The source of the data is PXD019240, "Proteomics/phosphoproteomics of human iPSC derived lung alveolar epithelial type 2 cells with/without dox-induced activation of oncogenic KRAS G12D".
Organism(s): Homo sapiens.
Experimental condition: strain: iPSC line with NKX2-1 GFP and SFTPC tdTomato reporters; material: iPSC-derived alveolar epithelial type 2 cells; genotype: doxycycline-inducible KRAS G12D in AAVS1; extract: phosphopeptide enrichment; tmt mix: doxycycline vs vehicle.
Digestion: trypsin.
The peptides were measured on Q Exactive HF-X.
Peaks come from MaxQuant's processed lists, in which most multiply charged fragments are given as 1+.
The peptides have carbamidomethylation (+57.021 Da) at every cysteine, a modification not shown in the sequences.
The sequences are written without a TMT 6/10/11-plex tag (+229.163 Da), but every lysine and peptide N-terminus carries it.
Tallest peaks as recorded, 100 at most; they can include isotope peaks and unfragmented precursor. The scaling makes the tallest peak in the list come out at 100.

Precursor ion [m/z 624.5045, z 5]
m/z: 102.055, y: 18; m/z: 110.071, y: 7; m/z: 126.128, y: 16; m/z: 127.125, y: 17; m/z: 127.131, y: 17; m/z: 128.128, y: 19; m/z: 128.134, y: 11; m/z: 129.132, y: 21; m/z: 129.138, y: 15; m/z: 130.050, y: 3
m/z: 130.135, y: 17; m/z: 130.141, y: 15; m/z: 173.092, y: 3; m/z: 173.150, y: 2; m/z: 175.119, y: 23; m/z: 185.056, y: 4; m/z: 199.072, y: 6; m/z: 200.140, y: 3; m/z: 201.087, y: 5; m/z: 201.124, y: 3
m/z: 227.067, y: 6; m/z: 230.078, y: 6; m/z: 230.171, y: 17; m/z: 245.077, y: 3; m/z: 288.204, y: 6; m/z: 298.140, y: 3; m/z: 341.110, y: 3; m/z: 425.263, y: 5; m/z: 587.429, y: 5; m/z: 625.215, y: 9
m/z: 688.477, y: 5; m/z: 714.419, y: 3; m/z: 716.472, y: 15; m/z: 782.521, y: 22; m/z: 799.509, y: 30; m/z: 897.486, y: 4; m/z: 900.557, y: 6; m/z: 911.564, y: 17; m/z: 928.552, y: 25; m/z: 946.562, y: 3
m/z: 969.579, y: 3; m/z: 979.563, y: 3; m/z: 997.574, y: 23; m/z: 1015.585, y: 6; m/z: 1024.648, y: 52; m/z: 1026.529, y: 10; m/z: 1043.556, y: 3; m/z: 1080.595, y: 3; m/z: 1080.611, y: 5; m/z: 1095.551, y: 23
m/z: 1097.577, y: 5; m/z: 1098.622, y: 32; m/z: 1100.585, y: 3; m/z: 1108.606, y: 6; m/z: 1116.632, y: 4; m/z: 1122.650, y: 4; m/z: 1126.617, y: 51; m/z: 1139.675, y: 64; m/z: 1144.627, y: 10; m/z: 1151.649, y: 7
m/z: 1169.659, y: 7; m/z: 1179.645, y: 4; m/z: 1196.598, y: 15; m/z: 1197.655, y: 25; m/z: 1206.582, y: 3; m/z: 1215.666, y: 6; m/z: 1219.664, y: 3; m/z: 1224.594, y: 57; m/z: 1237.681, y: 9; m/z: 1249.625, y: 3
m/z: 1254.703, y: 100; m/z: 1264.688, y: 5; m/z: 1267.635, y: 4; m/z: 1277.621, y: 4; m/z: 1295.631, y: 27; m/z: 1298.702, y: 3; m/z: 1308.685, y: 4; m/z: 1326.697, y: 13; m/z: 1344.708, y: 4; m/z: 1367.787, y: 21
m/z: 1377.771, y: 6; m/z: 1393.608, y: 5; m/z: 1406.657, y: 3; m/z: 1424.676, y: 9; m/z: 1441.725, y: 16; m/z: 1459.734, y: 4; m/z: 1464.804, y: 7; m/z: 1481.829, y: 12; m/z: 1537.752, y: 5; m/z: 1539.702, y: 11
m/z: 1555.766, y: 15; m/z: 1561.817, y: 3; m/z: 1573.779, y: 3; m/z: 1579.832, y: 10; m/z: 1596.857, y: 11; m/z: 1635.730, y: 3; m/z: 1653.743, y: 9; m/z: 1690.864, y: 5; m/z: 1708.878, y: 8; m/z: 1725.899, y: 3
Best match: KET[Phospho]ES[Phospho]EAEDNLDDLEKHLR - near certain, 99%
Modified residues: phosphorylation on T3 and phosphorylation on S5
Elemental formula: C117[13C]12H213N30[15N]3O51P2
Precursor mass error: -0.5 ppm
Protein match: Serine/arginine repetitive matrix protein 1 (SRRM1, Q8IYB3)
Measured neutral mass: 3117.486 Da
Peaks accounted for: 175.119 = y1, 288.204 = y2, 425.263 = y3, 782.521 = y4, 911.564 = y5, 1024.648 = y6, 1139.675 = y7, 1254.703 = y8, 1367.787 = y9, 1481.829 = y10, 1596.857 = y11, 1725.899 = y12, 587.429 = b1, 716.472 = b2, 897.486 = b3, 1026.529 = b4, 1393.608 = b7, 1122.650 = y7-NH3, 1237.681 = y8-NH3, 1464.804 = y10-NH3, 1579.832 = y11-NH3, 1708.878 = y12-NH3, 799.509 = b3-H3PO4, 928.552 = b4-H3PO4, 1095.551 = b5-H3PO4, 1224.594 = b6-H3PO4, 1295.631 = b7-H3PO4, 1424.676 = b8-H3PO4, 1539.702 = b9-H3PO4, 1653.743 = b10-H3PO4, 688.477 = a2, 173.092 = internal EA-CO, 201.087 = internal EA, 227.067 = internal ED-H2O, 230.078 = internal DN, 245.077 = internal ED, 102.055 = immonium E, 110.071 = immonium H, 230.171 = cleaved tag, 126.128 = reporter ion, 127.125 = reporter ion, 127.131 = reporter ion, 128.128 = reporter ion, 128.134 = reporter ion, 129.132 = reporter ion, 129.138 = reporter ion, 130.135 = reporter ion, 130.141 = reporter ion